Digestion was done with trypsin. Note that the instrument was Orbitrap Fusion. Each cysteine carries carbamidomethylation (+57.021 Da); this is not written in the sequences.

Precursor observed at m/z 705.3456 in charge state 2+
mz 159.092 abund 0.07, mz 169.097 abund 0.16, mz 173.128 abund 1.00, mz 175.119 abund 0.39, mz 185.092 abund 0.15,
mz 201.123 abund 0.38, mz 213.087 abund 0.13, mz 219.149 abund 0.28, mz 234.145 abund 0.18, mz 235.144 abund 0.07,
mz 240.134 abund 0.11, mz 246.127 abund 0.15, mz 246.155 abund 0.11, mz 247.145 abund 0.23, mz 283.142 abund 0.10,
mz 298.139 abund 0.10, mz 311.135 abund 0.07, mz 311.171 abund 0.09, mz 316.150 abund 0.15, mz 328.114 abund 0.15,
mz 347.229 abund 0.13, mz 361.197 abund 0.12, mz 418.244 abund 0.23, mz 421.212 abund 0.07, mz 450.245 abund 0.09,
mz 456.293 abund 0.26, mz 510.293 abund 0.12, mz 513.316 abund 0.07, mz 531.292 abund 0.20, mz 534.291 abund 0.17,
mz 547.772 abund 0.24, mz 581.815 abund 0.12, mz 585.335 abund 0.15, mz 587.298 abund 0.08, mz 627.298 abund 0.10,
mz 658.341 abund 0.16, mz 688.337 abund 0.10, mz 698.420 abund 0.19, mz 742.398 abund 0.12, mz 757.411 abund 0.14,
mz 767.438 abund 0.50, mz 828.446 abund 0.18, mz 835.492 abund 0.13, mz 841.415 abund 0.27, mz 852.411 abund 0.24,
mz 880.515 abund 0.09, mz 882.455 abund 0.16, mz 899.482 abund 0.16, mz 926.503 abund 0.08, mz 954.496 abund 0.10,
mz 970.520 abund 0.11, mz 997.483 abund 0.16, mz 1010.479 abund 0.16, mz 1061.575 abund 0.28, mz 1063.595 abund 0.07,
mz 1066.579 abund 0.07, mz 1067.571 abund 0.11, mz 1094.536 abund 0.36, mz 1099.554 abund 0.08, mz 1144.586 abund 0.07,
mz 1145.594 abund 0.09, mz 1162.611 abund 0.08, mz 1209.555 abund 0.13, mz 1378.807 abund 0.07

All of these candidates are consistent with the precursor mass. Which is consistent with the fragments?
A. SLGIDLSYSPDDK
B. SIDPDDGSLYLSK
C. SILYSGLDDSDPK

B - SIDPDDGSLYLSK.

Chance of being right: 99%
Fragment ions: 234.145 y2 | 347.229 y3 | 510.293 y4 | 882.455 y8 | 997.483 y9 | 1094.536 y10 | 547.772 y10^2 | 1209.555 y11 | 201.123 b2 | 316.150 b3 | 298.139 b3-H2O | 173.128 a2 | 328.114 DPD internal
Probable co-eluting peptide: TATREPANLFSAPQHEWR (3+), giving 175.119 y1 | 361.197 y2 | 627.298 y4 | 841.415 b8 | 852.411 y6 | 954.496 b9 | 1010.479 y8